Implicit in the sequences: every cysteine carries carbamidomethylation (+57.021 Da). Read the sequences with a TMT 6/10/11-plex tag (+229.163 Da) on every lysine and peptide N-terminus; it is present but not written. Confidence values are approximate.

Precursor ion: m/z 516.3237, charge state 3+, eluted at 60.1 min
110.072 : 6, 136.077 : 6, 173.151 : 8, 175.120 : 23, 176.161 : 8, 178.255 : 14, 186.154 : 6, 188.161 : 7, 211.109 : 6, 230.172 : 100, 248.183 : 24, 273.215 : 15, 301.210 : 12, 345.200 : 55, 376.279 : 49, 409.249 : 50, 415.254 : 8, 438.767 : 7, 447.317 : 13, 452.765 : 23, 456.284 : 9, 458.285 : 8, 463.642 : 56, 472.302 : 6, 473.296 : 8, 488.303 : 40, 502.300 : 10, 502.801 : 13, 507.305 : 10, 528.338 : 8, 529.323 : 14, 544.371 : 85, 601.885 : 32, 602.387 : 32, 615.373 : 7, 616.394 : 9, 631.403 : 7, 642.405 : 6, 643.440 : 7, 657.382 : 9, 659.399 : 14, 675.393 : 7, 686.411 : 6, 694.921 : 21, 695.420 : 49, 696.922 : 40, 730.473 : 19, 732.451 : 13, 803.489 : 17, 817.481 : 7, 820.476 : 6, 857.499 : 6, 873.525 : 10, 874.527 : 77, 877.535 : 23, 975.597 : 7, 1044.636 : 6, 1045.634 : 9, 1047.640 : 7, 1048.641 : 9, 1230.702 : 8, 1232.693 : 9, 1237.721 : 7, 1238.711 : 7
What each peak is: 376.279 = y1 +K | 447.317 = y2 +A | 544.371 = y3 +P | 643.440 = y4 +V | 730.473 = y5 +S | 601.885 = y7²⁺ +KD | 345.200 = b1 +N[Deamidated] | 409.249 = b3²⁺ +KD | 452.765 = b4²⁺ +S | 502.300 = b5²⁺ +V | 659.399 = int(KDSV) | 230.172 = intact tag | 602.387 = y7²⁺ iso1
Peptide: N[Deamidated]KDSVPAK (confidence 99%)
Error: +10.2 ppm
Bond coverage: 6 of 7
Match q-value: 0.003
Observed mass: 1545.949 Da
Order taken from the database: K2-D3

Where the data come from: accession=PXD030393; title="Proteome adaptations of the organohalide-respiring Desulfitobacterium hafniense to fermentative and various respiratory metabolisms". Organism of origin: Desulfitobacterium hafniense DCB-2. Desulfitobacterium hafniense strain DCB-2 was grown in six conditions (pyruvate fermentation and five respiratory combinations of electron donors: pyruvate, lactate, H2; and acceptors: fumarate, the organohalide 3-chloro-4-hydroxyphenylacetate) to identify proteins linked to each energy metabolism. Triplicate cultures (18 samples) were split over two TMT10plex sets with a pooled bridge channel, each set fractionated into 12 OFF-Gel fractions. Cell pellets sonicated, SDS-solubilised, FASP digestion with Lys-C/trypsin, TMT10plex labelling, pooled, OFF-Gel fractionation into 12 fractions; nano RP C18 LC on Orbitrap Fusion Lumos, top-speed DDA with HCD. Sample details: strain: DCB-2; material: cells; extract: OFF-Gel peptide fraction; fraction: 06. Protease used: trypsin. Instrument: Orbitrap Fusion Lumos (fragmentation by HCD).